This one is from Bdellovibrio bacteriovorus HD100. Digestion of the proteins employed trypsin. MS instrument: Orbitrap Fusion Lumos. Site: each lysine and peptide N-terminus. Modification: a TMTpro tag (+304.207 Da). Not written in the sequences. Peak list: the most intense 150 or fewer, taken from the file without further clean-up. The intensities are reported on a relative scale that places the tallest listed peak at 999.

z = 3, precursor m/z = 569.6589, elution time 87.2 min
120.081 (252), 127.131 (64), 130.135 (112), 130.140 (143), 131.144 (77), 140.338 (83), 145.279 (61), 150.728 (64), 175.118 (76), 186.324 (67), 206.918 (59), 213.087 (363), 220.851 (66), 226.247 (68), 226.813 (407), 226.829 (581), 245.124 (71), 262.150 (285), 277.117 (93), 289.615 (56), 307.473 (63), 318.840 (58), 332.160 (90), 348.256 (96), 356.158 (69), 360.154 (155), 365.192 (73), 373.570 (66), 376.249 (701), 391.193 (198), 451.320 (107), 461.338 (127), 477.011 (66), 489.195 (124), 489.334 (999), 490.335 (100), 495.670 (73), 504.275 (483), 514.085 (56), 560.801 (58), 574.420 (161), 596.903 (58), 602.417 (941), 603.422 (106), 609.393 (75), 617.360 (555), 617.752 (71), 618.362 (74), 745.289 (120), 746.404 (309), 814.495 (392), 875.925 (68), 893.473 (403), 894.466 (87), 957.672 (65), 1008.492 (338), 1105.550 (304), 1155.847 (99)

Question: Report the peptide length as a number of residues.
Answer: Number of residues: 12.

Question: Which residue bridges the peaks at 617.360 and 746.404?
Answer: Gap 129.044: glutamate (E), residue mass 129.043.

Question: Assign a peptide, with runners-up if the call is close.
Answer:
  ALLPDFEIIESR (0.99)

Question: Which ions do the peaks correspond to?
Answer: 175.12 y(1), 262.15 y(2), 391.19 y(3), 504.28 y(4), 617.36 y(5), 746.40 y(6), 893.47 y(7), 1008.49 y(8), 1105.55 y(9), 376.25 b(1), 489.33 b(2), 602.42 b(3), 814.50 b(5), 245.12 y(2)-NH3, 365.19 y(6)-NH3++, 348.26 a(1), 461.34 a(2), 574.42 a(3), 213.09 int. PD, 277.12 int. FE, 360.15 int. PDF, 489.20 int. PDFE, 120.08 F immonium, 127.13 tag reporter, 130.14 tag reporter, 130.14 tag reporter, 131.14 tag reporter, 490.34 b(2) M+1, 603.42 b(3) M+1, 618.36 y(5) M+1

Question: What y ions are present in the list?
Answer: y1, y2, y3, y4, y5, y6, y7, y8 and y9.

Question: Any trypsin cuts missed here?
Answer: No, none.